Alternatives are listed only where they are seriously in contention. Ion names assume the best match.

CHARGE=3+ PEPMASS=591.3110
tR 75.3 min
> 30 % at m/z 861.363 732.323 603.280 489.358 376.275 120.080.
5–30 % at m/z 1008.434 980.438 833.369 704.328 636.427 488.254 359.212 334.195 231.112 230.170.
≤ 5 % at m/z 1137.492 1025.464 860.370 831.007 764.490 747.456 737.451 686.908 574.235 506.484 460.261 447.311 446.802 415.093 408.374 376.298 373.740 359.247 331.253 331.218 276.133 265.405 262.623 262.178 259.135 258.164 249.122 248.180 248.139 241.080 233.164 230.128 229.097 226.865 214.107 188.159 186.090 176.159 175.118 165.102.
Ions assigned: [(120.080, "imm F"), (861.363, "b5"), (376.275, "y1"), (603.280, "b3"), (489.358, "y2"), (732.323, "b4"), (230.170, "tag ion"), (636.427, "y3"), (833.369, "a5"), (704.328, "a4"), (488.254, "b2"), (980.438, "a6"), (1008.434, "b6"), (359.212, "b1"), (331.218, "a1"), (276.133, "internal FQ"), (764.490, "y4"), (359.247, "y1-NH3"), (460.261, "a2"), (747.456, "y4-NH3"), (248.139, "internal FQ-CO")]
Interpretation: (tmt)-EEDEEFQFIK(tmt) (near certain)
Modified residues: a TMT 6/10/11-plex tag on the N-terminus and a TMT 6/10/11-plex tag on K10
Molecular formula: C75[13C]8H124N14[15N]2O26
Monoisotopic mass: 1770.9082 Da
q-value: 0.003
Measured neutral mass: 1770.911 Da
Specificity: one end was not made by the enzyme

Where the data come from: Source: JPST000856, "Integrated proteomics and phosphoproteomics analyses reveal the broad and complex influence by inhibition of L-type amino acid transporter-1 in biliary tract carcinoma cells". organism=Homo sapiens. Recorded for this sample: strain: KKU-213; material: biliary tract cancer cells; extract: IMAC phosphopeptide enrichment. The proteins underwent trypsin digestion. The instrument used was Q Exactive.